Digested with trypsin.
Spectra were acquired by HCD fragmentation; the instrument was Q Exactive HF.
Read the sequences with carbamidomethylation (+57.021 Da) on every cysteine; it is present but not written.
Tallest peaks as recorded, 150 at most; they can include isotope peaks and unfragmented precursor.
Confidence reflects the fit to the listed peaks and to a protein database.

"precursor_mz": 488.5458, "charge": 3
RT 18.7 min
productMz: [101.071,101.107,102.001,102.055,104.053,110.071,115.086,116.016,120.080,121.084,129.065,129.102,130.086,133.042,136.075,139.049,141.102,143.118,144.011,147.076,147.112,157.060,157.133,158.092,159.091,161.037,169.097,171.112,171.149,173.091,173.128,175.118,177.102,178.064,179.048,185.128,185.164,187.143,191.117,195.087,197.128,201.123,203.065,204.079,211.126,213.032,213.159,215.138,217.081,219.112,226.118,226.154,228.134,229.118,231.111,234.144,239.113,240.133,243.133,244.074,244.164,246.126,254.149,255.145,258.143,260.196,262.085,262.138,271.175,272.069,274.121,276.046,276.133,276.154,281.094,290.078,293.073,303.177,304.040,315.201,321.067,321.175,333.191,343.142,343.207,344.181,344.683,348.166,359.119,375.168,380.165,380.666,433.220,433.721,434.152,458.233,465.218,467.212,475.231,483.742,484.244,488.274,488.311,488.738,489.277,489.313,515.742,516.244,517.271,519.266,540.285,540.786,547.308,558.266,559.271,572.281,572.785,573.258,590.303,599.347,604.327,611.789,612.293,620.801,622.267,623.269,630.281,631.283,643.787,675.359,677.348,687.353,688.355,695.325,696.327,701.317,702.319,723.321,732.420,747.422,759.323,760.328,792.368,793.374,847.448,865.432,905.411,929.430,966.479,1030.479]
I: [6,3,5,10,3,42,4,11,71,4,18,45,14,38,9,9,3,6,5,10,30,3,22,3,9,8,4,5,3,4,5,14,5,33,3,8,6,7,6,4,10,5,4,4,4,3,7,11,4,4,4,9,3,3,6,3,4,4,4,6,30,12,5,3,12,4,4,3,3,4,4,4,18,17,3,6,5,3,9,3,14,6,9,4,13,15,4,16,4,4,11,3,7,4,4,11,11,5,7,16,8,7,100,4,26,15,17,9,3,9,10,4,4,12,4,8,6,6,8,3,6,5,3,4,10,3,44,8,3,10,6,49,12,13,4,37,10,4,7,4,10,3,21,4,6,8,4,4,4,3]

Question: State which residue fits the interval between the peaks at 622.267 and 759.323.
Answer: gap=137.056; residue=histidine (H); residue mass=137.059

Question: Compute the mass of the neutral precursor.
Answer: 1462.616 Da, obtained as 3 × (m/z − 1.00728).

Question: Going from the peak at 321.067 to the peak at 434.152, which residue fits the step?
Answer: The gap is 113.085, which matches leucine or isoleucine (L/I), residue mass 113.084.

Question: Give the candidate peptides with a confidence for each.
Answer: CCLTGLHM(ox)CAPK (secure)

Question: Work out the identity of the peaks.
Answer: 129.102 (y1-H2O), 110.071 (immonium H), 133.042 (a1), 244.164 (y2), 147.112 (y1), 515.742 (y9++), 348.166 (y6-CH4SO++), 483.742 (y9-CH4SO++), 321.067 (b2), 130.086 (y1-NH3), 695.325 (y6-CH4SO), 558.266 (y5-CH4SO), 465.218 (y8++), 380.165 (y6++), 540.285 (y10-CH4SO++), 759.323 (y6), 622.267 (y5), 226.154 (y2-H2O), 516.244 (y9++ isotope), 484.244 (y9-CH4SO++ isotope), 572.281 (y10++), 865.432 (y8-CH4SO), 475.231 (y4), 433.220 (y8-CH4SO++), 572.785 (y10++ isotope), 293.073 (a2), 467.212 (parent-CH4SO+++), 434.152 (b3), 540.786 (y10-CH4SO++ isotope), 966.479 (y9-CH4SO), 696.327 (y6-CH4SO isotope), 433.721 (y8-CH4SO++ isotope), 375.168 (internal CLT), 929.430 (y8), 559.271 (y5-CH4SO isotope), 643.787 (y11-NH3++), 623.269 (y5 isotope), 315.201 (y3), 1030.479 (y9), 104.053 (immonium M), 101.107 (immonium K), 380.666 (y6++ isotope), 760.328 (y6 isotope)

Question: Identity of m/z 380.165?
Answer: The m/z 380.165 peak is y6++, meaning the last 6 residues (HMCAPK), charge 2+.

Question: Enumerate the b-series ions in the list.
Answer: b2 and b3.

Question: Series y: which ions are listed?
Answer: y1, y2, y3, y4, y5, y6, y8, y9 and y10.

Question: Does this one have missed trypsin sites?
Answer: None present.